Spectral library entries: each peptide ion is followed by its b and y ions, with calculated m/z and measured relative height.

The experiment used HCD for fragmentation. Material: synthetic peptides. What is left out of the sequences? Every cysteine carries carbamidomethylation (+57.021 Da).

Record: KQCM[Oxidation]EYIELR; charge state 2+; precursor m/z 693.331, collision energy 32
175.1190 ... 37 (y1)
257.1608 ... 19 (b2)
288.2030 ... 100 (y2)
417.1915 ... 7 (b3)
417.2456 ... 31 (y3)
428.6700 ... 1 (b6²⁺)
530.3297 ... 26 (y4)
564.2269 ... 2 (b4)
565.2545 ... 5 (y8²⁺)
629.2838 ... 13 (y9²⁺)
822.4356 ... 33 (y6)
856.3328 ... 6 (b6)
969.4710 ... 18 (y7)
1098.4595 ... 10 (b8)
1129.5016 ... 48 (y8)
1211.5435 ... 2 (b9)
1257.5602 ... 21 (y9)

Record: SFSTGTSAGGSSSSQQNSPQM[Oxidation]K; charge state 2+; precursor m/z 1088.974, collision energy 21
294.1482 ... 11 (y2)
519.2595 ... 100 (y4)
581.2566 ... 12 (b6)
606.2916 ... 49 (y5)
668.2886 ... 12 (b7)
720.3345 ... 36 (y6)
739.3257 ... 23 (b8)
848.3931 ... 22 (y7)
853.3687 ... 11 (b10)
877.8842 ... 39 (y18²⁺)
928.4080 ... 54 (y19²⁺)
940.4007 ... 12 (b11)
971.9240 ... 67 (y20²⁺)
976.4517 ... 12 (y8)
1063.4836 ... 22 (y9)
1150.5157 ... 23 (y10)
1237.5477 ... 26 (y11)
1324.5797 ... 15 (y12)
1381.6012 ... 22 (y13)
1438.6227 ... 68 (y14)
1457.6139 ... 11 (b16)
1571.6569 ... 21 (b17)
1596.6919 ... 31 (y16)
1658.6888 ... 48 (b18)
1697.7395 ... 15 (y17)

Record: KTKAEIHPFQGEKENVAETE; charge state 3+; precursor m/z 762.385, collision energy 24
148.0604 ... 36 (y1)
230.1499 ... 18 (b2)
249.1081 ... 100 (y2)
378.1507 ... 11 (y3)
404.7374 ... 27 (b7²⁺)
526.7980 ... 24 (b9²⁺)
558.3246 ... 9 (b5)
590.8273 ... 17 (b10²⁺)
739.3439 ... 66 (y13²⁺)
808.4676 ... 74 (b7)
864.4154 ... 26 (y15²⁺)
918.9838 ... 62 (b16²⁺)
954.5023 ... 52 (b17²⁺)
964.4553 ... 19 (y17²⁺)
1019.0236 ... 92 (b18²⁺)
1028.5027 ... 25 (y18²⁺)
1069.5475 ... 14 (b19²⁺)
1079.0266 ... 48 (y19²⁺)

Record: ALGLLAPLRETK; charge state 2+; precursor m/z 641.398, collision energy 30
147.1128 ... 28 (y1)
185.1284 ... 22 (b2)
242.1499 ... 46 (b3)
248.1605 ... 10 (y2)
355.2340 ... 41 (b4)
407.7427 ... 2 (y7²⁺)
464.2847 ... 11 (y8²⁺)
468.3181 ... 11 (b5)
520.8268 ... 3 (y9²⁺)
539.3552 ... 5 (b6)
549.3375 ... 31 (y10²⁺)
605.8795 ... 9 (y11²⁺)
743.4410 ... 99 (y6)
814.4781 ... 100 (y7)
927.5622 ... 84 (y8)
1034.6357 ... 8 (b10)
1097.6677 ... 40 (y10)

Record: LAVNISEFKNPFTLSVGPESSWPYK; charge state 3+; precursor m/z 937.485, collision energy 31
147.1128 ... 11 (y1)
185.1284 ... 45 (b2)
284.1969 ... 16 (b3)
310.1761 ... 9 (y2)
398.2398 ... 36 (b4)
407.2289 ... 75 (y3)
497.2375 ... 17 (y8²⁺)
511.3239 ... 20 (b5)
525.7482 ... 5 (y9²⁺)
593.3082 ... 20 (y4)
598.3559 ... 3 (b6)
680.3402 ... 9 (y5)
680.8666 ... 2 (b12²⁺)
727.3985 ... 6 (b7)
731.3904 ... 6 (b13²⁺)
767.3723 ... 16 (y6)
831.4485 ... 3 (b15²⁺)
874.4669 ... 6 (b8)
896.4149 ... 7 (y7)
968.9938 ... 2 (y17²⁺)
993.4677 ... 47 (y8)
1002.5618 ... 4 (b9)
1050.4891 ... 100 (y9)
1116.6047 ... 17 (b10)
1149.5575 ... 21 (y10)
1150.5653 ... 14 (y20²⁺)
1236.5895 ... 29 (y11)
1349.6736 ... 12 (y12)
1360.7260 ... 6 (b12)
1450.7213 ... 10 (y13)
1694.8424 ... 5 (y15)
1808.8854 ... 2 (y16)

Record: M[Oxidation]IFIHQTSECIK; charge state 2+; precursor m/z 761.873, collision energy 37
147.1128 ... 68 (y1)
260.1969 ... 29 (y2)
261.1267 ... 78 (b2)
408.1952 ... 100 (b3)
420.2275 ... 41 (y3)
501.7373 ... 26 (y8²⁺)
636.3021 ... 38 (y5)
737.3498 ... 50 (y6)
865.4084 ... 38 (y7)
1002.4673 ... 71 (y8)
1115.5514 ... 28 (y9)
1262.6198 ... 19 (y10)

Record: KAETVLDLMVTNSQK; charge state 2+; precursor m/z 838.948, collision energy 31
147.1128 ... 28 (y1)
200.1394 ... 15 (b2)
275.1714 ... 8 (y2)
329.1819 ... 26 (b3)
362.2034 ... 24 (y3)
430.2296 ... 16 (b4)
476.2463 ... 29 (y4)
529.2980 ... 36 (b5)
574.8026 ... 4 (y10²⁺)
577.2940 ... 52 (y5)
642.3821 ... 29 (b6)
676.3624 ... 34 (y6)
757.4091 ... 33 (b7)
807.4029 ... 76 (y7)
870.4931 ... 22 (b8)
920.4870 ... 47 (y8)
1001.5336 ... 33 (b9)
1035.5139 ... 72 (y9)
1100.6021 ... 33 (b10)
1148.5980 ... 100 (y10)
1201.6497 ... 14 (b11)
1247.6664 ... 31 (y11)
1348.7141 ... 31 (y12)
1477.7567 ... 21 (y13)
1548.7938 ... 21 (y14)